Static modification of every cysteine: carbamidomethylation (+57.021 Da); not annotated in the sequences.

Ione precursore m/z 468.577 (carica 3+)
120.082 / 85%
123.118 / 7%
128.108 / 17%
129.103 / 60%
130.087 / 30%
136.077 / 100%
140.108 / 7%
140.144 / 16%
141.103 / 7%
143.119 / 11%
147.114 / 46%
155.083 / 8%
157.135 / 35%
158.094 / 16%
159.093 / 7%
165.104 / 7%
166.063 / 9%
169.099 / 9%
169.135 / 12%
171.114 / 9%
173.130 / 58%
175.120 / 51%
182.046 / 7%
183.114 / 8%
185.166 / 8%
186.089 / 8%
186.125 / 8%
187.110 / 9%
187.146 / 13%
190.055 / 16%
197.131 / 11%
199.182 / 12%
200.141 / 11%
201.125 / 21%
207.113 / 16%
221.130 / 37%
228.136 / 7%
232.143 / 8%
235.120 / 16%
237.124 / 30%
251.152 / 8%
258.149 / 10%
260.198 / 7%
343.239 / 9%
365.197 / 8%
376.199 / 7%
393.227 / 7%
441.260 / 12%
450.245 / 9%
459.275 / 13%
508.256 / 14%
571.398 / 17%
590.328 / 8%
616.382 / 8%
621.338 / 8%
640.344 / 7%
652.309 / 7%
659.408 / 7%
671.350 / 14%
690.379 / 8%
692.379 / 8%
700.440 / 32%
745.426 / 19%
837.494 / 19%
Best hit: VTYADTLNHLEK - 0.90
Chemical formula: C62H98N16O21; Intensity explained: 30%; Bonds covered: 3 of 11; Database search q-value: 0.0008; Protein: NBAS subunit of NRZ tethering complex (NBAS, A2RRP1); Protein's organism: Homo sapiens; Measured neutral mass: 1402.709 Da; Order not fixed by the main ion series: V1-T2, Y3-L7, N8-E11
Fragment ions: y1 147.114 | y5 640.344 | b2 201.125 | y1-H2O 129.103 | y1-NH3 130.087 | y2-H2O 258.149 | b2-H2O 183.114 | a2 173.130 | imm Y 136.077

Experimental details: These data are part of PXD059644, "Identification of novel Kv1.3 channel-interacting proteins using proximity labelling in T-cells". The sample was sourced from Homo sapiens. Sample conditions: strain: Jurkat clone E6-1; material: cells; medium: RPMI-1640 with 10% FBS. Proteins were proteolysed with trypsin. Spectra were acquired on Q Exactive. Fragment m/z values are singly charged equivalents where a charge could be assigned, and as recorded otherwise.